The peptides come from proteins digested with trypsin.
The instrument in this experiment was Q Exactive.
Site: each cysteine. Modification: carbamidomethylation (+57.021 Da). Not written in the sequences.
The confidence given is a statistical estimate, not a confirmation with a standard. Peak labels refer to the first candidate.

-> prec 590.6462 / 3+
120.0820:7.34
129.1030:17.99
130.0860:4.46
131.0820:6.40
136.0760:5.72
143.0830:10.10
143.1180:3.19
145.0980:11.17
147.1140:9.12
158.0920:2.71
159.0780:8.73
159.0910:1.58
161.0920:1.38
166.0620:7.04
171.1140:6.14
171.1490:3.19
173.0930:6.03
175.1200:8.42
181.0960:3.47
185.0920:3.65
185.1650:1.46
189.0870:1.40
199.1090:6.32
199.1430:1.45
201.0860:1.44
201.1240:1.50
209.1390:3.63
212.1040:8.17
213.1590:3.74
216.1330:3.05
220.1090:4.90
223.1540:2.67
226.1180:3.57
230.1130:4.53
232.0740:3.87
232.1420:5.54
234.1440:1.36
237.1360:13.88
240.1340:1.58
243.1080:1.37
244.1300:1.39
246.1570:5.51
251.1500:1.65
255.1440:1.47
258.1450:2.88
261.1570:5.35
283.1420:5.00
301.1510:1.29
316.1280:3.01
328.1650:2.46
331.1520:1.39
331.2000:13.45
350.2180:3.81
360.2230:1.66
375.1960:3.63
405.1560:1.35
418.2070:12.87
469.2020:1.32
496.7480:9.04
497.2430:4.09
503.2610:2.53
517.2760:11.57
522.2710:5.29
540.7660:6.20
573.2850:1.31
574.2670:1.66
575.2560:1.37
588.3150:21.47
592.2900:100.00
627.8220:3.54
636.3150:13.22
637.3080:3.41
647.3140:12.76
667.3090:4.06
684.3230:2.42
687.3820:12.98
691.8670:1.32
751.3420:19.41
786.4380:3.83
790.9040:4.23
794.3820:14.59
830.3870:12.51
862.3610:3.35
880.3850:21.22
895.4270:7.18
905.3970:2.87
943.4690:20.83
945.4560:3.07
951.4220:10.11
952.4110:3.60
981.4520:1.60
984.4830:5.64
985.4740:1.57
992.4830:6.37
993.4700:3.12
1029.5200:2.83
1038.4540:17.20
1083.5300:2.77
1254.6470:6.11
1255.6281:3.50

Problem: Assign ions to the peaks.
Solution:
y1 +R: 175.1200
y2 +G: 232.1420
y3(2+) +E: 181.0960
y4 +G: 418.2070
y5 +V: 517.2760
y6 +A: 588.3150
y7 +V: 687.3820
y8 +V: 786.4380
y11 +GGE: 1029.5200
y13 +PQ: 1254.6470
y13(2+): 627.8220
y14(2+) +K: 691.8670
b2 +TA: 173.0930
b3 +Q: 301.1510
b10: 984.4830
b11 +V: 1083.5300
y1-NH3: 158.0920
y16-NH3(2+): 790.9040
b3-H2O: 283.1420
a2: 145.0980

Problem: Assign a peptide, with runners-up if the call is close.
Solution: TAQSKPQGGEVVAVGEGR (99%)

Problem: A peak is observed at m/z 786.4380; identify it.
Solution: m/z 786.4380 represents y8, namely the last 8 residues (VVAVGEGR), charge 1+.

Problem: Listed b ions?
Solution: b2, b3, b10 and b11.

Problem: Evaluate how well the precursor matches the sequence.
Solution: Expected m/z 590.6429; deviation +5.6 ppm.

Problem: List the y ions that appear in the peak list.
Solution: y1, y2, y3, y4, y5, y6, y7, y8, y11, y13 and y14.